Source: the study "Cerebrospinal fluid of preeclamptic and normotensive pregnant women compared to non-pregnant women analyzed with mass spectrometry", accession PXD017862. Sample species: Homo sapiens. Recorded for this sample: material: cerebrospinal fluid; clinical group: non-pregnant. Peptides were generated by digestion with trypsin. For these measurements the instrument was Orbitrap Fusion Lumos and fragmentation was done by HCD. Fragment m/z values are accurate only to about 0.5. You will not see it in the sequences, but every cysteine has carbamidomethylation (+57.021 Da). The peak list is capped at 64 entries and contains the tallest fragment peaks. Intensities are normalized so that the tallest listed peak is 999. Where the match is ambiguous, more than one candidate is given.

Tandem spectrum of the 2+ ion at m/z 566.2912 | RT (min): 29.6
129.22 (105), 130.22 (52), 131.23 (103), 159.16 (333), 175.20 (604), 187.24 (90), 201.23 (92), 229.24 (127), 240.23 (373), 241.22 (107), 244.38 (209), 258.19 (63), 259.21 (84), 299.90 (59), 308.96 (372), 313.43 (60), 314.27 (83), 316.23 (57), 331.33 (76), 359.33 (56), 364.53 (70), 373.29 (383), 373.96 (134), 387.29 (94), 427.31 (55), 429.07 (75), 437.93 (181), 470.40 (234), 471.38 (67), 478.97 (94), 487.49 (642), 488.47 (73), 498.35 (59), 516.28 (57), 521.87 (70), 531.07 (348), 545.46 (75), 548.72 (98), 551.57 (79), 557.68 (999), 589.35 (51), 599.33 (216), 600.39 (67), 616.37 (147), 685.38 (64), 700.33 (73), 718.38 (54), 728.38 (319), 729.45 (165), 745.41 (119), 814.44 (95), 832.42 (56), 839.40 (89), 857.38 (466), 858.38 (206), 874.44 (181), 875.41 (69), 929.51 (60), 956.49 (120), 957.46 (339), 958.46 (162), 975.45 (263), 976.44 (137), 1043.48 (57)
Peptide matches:
1) ASVEEEGVRR (0.99)
Elemental formula: C45H78N16O18 | Bond coverage: 7 of 9 | Measured neutral mass: 1130.568 Da | Peptide ends: one end was not made by the enzyme
Assignments:
557.68  prec-H2O++
487.49  y4 or y8++
175.20  y1
373.29  y6++
240.23  b3-H2O
308.96  y5++
531.07  y9++
957.46  b9
159.16  b2
728.38  y6-NH3
470.40  y4-NH3 or b9-H2O++
599.33  y5-NH3
437.93  y7++
874.44  y7
729.45  y6-NH3 isotope
958.46  b9 isotope
616.37  y5
956.49  y8-NH3
745.41  y6
131.23  a2
387.29  b4
314.27  y2-NH3
331.33  y2
521.87  y9-H2O++
875.41  y7 isotope
600.39  y5-NH3 isotope
258.19  b3
929.51  a9
498.35  b5-H2O
1043.48  y9-NH3
516.28  b5
359.33  a4